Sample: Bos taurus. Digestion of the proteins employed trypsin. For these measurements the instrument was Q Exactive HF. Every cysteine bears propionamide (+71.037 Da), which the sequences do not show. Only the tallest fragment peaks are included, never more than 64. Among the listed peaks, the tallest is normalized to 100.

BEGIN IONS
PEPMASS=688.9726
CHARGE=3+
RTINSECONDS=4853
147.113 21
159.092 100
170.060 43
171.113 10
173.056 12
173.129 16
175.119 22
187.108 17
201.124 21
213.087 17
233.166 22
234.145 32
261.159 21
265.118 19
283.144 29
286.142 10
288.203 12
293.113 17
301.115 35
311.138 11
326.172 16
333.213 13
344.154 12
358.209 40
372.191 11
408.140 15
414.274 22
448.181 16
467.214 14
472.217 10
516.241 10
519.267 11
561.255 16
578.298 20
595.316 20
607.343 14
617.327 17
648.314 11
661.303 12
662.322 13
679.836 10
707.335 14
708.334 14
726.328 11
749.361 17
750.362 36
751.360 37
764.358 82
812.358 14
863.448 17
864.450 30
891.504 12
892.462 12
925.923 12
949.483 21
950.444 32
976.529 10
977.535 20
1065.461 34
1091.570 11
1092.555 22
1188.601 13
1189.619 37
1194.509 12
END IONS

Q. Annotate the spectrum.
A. 159.092 immonium W, 764.358 y7, 301.115 b3, 1065.461 y9, 234.145 y2, 950.444 y8, 147.113 y1, 578.298 y5, 448.181 b4, 408.140 internal YED, 708.334 b6, 707.335 y6, 467.214 y8-NH3^2, 333.213 y3, 1194.509 y10, 173.056 b2

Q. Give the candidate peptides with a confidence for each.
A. GDQFLFYEDWGENMVSK - secure

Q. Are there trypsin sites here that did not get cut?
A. There are none.

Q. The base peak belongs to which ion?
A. m/z: 159.092 | Ion: immonium W | Description: the immonium ion of tryptophan